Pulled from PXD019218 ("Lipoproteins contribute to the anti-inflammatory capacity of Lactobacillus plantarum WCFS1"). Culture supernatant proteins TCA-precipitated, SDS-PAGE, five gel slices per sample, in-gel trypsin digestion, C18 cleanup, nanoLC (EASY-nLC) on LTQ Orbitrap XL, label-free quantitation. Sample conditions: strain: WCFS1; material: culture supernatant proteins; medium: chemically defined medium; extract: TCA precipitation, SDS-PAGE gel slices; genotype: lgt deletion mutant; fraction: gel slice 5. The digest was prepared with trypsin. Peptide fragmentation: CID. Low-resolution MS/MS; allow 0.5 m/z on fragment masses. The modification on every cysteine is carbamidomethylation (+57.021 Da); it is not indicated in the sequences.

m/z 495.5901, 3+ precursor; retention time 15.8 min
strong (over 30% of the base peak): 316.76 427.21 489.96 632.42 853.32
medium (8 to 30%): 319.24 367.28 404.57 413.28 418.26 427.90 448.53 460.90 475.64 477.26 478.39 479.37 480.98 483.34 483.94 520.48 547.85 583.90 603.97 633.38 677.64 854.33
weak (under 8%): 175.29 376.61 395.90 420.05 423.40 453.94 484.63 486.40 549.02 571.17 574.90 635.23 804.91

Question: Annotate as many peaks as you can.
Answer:
175.29	y1
319.24	y3
448.53	y4
632.42	y6
316.76	y6(2+)
367.28	y7(2+)
677.64	y12(2+)
853.32	b7
427.21	b7(2+)
475.64	b8(2+)
583.90	b10(2+)
547.85	y10-18(2+)
418.26	b7-18(2+)
574.90	b10-18(2+)
489.96	precursor-18(3+)
633.38	y6 isotope
854.33	b7 isotope

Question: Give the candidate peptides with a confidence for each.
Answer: MKLHELTPSEGSR (99%)